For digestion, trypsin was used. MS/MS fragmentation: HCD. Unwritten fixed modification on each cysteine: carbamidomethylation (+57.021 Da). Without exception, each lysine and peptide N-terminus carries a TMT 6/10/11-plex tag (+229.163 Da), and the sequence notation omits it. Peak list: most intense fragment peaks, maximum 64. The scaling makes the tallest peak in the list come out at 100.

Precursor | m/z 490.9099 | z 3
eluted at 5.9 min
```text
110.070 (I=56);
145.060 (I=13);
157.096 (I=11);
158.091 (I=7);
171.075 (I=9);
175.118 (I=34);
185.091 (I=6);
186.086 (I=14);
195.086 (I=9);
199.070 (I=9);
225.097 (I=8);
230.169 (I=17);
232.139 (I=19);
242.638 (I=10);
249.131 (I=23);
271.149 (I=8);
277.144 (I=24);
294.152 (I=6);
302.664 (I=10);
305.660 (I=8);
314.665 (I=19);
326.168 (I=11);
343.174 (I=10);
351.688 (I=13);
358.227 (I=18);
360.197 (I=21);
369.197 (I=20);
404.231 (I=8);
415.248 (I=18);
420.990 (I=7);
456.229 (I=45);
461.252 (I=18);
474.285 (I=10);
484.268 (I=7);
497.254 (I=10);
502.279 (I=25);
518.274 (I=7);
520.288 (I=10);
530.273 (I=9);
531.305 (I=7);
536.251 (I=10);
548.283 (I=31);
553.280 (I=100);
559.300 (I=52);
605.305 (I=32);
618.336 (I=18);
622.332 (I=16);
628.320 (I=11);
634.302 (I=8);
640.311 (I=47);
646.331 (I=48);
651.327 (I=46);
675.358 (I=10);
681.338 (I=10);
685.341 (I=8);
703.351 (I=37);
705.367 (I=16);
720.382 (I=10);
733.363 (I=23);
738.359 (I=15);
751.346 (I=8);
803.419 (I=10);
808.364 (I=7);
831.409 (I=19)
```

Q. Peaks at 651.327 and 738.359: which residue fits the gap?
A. That is a gap of 87.032, so it matches serine (S) (residue mass 87.032).

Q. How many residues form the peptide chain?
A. It contains 13 residues.

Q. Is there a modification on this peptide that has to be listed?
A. No, nothing to report.

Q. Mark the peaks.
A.
  175.118 y(1)+
  360.197 y(3)+
  497.254 y(4)+
  249.131 y(4)++
  651.327 y(6)+
  326.168 y(6)++
  738.359 y(7)+
  404.231 b(2)+
  461.252 b(3)+
  548.283 b(4)+
  605.305 b(5)+
  733.363 b(6)+
  158.091 y(1)-NH3+
  634.302 y(6)-NH3+
  530.273 b(4)-H2O+
  520.288 a(4)+
  705.367 a(6)+
  110.070 immonium H
  230.169 tag ion

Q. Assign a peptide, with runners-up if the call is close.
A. SSGSGQSPGHGQR, confident